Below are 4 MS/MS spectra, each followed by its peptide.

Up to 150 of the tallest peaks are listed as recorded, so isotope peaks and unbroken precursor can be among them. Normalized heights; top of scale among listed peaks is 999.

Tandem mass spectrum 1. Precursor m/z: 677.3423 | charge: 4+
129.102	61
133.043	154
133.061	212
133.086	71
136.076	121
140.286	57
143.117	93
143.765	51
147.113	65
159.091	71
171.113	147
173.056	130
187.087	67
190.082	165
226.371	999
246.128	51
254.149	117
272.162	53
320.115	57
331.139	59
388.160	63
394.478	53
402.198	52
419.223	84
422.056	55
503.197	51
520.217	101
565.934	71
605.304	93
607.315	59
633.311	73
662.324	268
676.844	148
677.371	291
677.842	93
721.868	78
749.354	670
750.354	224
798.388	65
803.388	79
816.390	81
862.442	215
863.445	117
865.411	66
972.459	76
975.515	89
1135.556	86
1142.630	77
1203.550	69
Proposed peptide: VATVSLPRSC(+57.02)AAAGTEC(+57.02)LISGWGNTK
Probability correct: 0.90
Runners-up: none
Marked peaks: 129.102 is y1-H2O, 133.043 is imm. C(cam), 143.117 is a2, 147.113 is y1, 159.091 is imm. W, 171.113 is b2, 254.149 is b3-H2O, 272.162 is b3, 331.139 is int SGW, 388.160 is int SGWG, 402.198 is y4-NH3, 419.223 is y4, 605.304 is y5, 607.315 is b12 2+, 662.324 is y6, 721.868 is b15 2+, 749.354 is y7, 750.354 is y7 isotope, 862.442 is y8, 863.445 is y8 isotope, 975.515 is y9, 1135.556 is y10

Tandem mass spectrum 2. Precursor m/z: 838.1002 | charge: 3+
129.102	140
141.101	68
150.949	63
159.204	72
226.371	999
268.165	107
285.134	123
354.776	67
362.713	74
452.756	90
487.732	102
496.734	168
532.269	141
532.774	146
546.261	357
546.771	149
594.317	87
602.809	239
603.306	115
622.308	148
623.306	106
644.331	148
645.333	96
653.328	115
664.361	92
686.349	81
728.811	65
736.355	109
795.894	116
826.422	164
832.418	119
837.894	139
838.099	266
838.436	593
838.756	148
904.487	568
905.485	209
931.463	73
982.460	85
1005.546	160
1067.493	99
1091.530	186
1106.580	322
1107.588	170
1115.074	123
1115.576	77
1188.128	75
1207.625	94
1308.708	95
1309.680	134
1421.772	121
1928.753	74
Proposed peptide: HFSIHPDTGVITTTTPFLDREK
Probability correct: 0.90
Runners-up: none
Marked peaks: 129.102 is y1-H2O, 285.134 is b2, 452.756 is y7 2+, 487.732 is b9-H2O 2+, 496.734 is b9 2+, 546.261 is b10 2+, 594.317 is a5, 602.809 is b11 2+, 603.306 is b11 2+ isotope, 622.308 is b5, 623.306 is b5 isotope, 644.331 is b12-H2O 2+, 653.328 is b12 2+, 795.894 is b15-H2O 2+, 832.418 is precursor-NH3 3+, 838.099 is precursor 3+, 838.436 is precursor 3+ isotope, 904.487 is y7, 905.485 is y7 isotope, 1005.546 is y8, 1091.530 is b10, 1106.580 is y9, 1107.588 is y9 isotope, 1188.128 is y21 2+, 1207.625 is y10, 1421.772 is y12

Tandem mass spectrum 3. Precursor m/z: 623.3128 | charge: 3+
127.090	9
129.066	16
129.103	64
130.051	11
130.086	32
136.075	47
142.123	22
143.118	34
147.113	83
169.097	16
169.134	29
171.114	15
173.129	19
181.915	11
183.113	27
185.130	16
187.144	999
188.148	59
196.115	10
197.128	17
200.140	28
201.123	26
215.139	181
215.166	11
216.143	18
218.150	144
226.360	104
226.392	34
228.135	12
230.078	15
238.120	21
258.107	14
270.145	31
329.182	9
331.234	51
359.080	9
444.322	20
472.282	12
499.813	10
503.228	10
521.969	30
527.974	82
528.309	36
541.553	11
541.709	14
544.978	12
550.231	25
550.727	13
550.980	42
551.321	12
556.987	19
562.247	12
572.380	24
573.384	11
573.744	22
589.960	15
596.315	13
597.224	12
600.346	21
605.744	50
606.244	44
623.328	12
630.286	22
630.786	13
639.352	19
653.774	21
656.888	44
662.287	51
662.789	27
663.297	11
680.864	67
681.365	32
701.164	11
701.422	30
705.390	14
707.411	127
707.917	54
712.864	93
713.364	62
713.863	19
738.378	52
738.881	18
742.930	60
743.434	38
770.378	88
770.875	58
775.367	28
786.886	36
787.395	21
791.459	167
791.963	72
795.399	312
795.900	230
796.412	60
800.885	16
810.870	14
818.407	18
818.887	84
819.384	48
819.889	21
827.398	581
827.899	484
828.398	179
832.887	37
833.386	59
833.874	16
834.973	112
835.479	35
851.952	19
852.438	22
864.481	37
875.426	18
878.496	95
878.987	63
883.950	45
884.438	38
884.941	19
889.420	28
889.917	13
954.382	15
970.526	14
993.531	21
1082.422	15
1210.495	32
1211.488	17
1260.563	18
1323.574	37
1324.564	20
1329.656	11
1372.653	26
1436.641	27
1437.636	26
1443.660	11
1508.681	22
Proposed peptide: TLNDM(+15.99)RQEYEQLIAK
Probability correct: 0.99
Runners-up: none
Marked peaks: 129.103 is y1-H2O, 130.086 is y1-NH3, 136.075 is imm. Y, 147.113 is y1, 185.130 is int IA, 187.144 is a2, 188.148 is a2 isotope, 197.128 is b2-H2O, 200.140 is y2-H2O, 201.123 is y2-NH3, 215.139 is b2, 216.143 is b2 isotope, 218.150 is y2, 228.135 is int LN, 230.078 is int ND, 258.107 is int QE, 329.182 is b3, 331.234 is y3, 444.322 is y4, 572.380 is y5, 573.384 is y5 isotope, 639.352 is y10 2+, 680.864 is y11-CH4SO 2+, 681.365 is y11-CH4SO 2+ isotope, 701.422 is y6, 712.864 is y11 2+, 713.364 is y11 2+ isotope, 713.863 is y11 2+ 2nd isotope, 738.378 is y12-CH4SO 2+, 738.881 is y12-CH4SO 2+ isotope, 770.378 is y12 2+, 770.875 is y12 2+ isotope, 795.399 is y13-CH4SO 2+, 795.900 is y13-CH4SO 2+ isotope, 818.887 is y13-NH3 2+, 819.384 is y13-NH3 2+ isotope, 819.889 is y13-NH3 2+ 2nd isotope, 827.398 is y13 2+, 827.899 is y13 2+ isotope, 828.398 is y13 2+ 2nd isotope, 864.481 is y7, 875.426 is y14-NH3 2+, 883.950 is y14 2+, 993.531 is y8

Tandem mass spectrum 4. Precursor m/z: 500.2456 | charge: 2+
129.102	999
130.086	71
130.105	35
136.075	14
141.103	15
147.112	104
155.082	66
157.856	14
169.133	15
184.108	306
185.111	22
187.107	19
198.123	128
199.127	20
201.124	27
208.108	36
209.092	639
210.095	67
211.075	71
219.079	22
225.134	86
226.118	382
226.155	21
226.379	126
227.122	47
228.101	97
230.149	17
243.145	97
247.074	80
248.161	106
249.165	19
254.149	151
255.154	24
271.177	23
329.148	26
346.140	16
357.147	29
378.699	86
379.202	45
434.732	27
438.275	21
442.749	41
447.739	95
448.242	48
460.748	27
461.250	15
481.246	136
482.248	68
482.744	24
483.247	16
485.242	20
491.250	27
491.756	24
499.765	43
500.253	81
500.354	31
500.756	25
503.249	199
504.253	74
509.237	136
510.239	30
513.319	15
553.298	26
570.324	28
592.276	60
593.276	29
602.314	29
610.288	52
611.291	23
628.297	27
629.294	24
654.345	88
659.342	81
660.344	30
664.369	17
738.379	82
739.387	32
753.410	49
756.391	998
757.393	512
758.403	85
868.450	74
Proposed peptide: MDVTDKYK
Probability correct: 0.90
Runners-up: none
Marked peaks: 129.102 is y1-H2O, 130.086 is y1-NH3, 130.105 is y1-H2O isotope, 136.075 is imm. Y, 147.112 is y1, 219.079 is a2, 247.074 is b2, 346.140 is b3, 434.732 is y7 2+, 438.275 is y3, 553.298 is y4, 654.345 is y5, 753.410 is y6, 868.450 is y7

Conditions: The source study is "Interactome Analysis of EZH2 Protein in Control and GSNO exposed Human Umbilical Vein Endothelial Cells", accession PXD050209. Species of origin: Homo sapiens. The study asks how S-nitrosylation of EZH2 changes its protein interaction partners in endothelial cells. EZH2 was immunoprecipitated from human umbilical vein endothelial cells, either untreated or exposed to the nitric oxide donor GSNO, and co-purified proteins were identified by LC-MS/MS. Experimental condition: strain: HUVEC; material: endothelial cell lysate; extract: EZH2 immunoprecipitate. Digestion of the proteins employed trypsin. Mass spectrometer: Orbitrap Exploris 240. Fragmentation method: HCD.